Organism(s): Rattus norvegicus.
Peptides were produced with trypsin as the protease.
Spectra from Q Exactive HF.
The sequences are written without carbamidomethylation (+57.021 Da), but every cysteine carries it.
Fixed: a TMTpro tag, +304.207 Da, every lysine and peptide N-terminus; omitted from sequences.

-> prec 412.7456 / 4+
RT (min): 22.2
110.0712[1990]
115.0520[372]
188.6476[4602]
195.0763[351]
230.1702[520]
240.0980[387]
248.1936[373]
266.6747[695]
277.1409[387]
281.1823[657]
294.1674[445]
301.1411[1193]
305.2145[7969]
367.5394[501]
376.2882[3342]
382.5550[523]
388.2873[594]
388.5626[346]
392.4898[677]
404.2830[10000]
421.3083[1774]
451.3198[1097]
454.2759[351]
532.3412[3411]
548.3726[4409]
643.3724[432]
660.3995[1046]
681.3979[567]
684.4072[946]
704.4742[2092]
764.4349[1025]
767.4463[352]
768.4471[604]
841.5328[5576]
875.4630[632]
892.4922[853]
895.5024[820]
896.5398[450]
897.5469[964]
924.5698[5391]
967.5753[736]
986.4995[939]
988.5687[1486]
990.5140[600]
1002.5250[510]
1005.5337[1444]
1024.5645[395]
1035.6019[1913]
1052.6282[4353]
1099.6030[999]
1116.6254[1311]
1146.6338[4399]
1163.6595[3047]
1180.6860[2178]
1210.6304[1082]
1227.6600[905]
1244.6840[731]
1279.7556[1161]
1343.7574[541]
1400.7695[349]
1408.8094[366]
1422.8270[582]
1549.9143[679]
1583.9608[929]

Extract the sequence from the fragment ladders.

Neutral mass 1646.953 Da (precursor m/z 412.7456, 4+).

The y-ion series, read from the C-terminus, with a start of 19.018 (water plus a proton):
y1 451.3198: +432.3020 = K(+304.21)
y2 548.3726: +97.0528 = P
y3 704.4742: +156.1016 = R
y4 841.5328: +137.0586 = H
y5 988.5687: +147.0359 = M(+15.99)
y6 1116.6254: +128.0567 = Q
y7 1244.6840: +128.0586 = Q
From the final y ion to the full peptide (MH+): 403.28 = V with the terminal +304.21

Reading the b ions from the N-terminus, with a proton (1.007) as the start:
b1 404.2830: +403.2757 = V with the terminal +304.21
b2 532.3412: +128.0582 = Q
b3 660.3995: +128.0583 = Q

The peptide comes out as VQQM[+15.9949]HRPK, calculated mass 1646.954 Da.

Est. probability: 0.99
Labelled peaks: 110.0712 -> H immonium | 281.1823 -> y(4)+++ | 305.2145 -> whole tag | 367.5394 -> b(6)+++ | 376.2882 -> a(1) | 404.2830 -> b(1) | 451.3198 -> y(1) | 532.3412 -> b(2) | 548.3726 -> y(2) | 643.3724 -> b(3)-NH3 | 660.3995 -> b(3) | 704.4742 -> y(3) | 841.5328 -> y(4) | 924.5698 -> y(5)-CH4SO | 988.5687 -> y(5) | 1052.6282 -> y(6)-CH4SO | 1099.6030 -> y(6)-NH3 | 1116.6254 -> y(6) | 1180.6860 -> y(7)-CH4SO | 1227.6600 -> y(7)-NH3 | 1244.6840 -> y(7)